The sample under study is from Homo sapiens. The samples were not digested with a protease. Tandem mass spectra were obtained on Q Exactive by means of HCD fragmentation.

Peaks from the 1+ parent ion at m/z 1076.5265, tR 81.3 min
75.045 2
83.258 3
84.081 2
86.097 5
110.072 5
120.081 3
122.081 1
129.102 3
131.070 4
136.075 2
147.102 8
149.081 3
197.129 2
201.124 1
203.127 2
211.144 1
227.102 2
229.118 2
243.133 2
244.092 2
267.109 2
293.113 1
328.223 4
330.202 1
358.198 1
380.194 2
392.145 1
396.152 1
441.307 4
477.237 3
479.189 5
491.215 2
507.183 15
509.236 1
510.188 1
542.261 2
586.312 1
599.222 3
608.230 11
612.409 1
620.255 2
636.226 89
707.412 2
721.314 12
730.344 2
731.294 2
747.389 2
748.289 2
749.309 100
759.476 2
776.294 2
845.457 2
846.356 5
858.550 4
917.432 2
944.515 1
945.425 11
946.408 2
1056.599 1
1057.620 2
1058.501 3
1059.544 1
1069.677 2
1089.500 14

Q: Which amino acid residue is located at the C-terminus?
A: L/I, that is, leucine or isoleucine.

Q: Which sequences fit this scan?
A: [Gln->pyro-Glu]-QEEHELPVL [near certain, 99%]

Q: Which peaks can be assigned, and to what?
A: Imm-L/I 86.097 | Imm-H 110.072 | PV internal 197.129 | LP internal 211.144 | EL internal 243.133 | EH internal 267.109 | y3 328.223 | HEL internal 380.194 | EEH internal 396.152 | y4 441.307 | a4 479.189 | b4 507.183 | EHEL internal 509.236 | a5 608.230 | b5 636.226 | y6 707.412 | a6 721.314 | b6-H2O 731.294 | b6 749.309 | b7 846.356 | a8 917.432 | b8 945.425

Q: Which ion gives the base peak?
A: m/z 749.309, ion b6, the first 6 residues (QEEHEL), charge 1+.

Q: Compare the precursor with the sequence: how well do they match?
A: The m/z should be 1076.5259 in theory, so the error is +0.6 ppm.